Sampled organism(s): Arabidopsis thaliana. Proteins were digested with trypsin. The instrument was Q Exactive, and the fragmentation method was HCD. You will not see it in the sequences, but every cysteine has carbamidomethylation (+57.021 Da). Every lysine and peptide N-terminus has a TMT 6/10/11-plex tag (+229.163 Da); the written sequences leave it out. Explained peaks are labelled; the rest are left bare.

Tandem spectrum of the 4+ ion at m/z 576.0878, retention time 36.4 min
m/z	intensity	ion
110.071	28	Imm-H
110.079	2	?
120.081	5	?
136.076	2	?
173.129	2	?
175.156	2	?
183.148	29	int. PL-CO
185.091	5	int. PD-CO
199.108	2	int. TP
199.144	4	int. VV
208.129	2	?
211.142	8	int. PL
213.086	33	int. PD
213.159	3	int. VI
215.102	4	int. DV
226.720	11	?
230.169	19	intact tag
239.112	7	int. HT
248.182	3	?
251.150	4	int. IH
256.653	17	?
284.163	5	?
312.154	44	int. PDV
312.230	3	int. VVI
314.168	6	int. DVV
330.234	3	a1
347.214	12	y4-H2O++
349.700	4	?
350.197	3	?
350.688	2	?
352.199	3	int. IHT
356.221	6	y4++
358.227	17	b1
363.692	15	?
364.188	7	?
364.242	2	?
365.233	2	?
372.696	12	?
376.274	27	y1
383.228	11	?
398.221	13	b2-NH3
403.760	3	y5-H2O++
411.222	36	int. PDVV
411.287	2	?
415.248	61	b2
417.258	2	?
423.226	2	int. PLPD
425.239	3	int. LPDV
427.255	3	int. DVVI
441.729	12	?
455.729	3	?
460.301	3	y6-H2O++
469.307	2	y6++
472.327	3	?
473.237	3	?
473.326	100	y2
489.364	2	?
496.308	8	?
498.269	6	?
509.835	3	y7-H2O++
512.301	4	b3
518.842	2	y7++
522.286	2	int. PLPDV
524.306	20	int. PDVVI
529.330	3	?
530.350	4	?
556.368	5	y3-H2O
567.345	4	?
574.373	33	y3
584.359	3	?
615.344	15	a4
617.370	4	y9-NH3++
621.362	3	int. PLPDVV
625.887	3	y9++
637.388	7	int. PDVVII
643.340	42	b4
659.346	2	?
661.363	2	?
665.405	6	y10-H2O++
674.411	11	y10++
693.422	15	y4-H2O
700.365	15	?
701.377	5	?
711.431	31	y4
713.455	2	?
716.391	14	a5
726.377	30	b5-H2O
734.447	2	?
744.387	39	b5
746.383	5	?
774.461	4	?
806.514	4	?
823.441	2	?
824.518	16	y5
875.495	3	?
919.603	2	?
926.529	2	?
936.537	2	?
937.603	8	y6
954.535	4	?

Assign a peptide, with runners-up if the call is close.
QGPMTPLPDVVIIHTPK
Match probability: 99%

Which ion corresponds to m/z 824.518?
m/z 824.518 represents y5, namely the last 5 residues (IHTPK), charge 1+.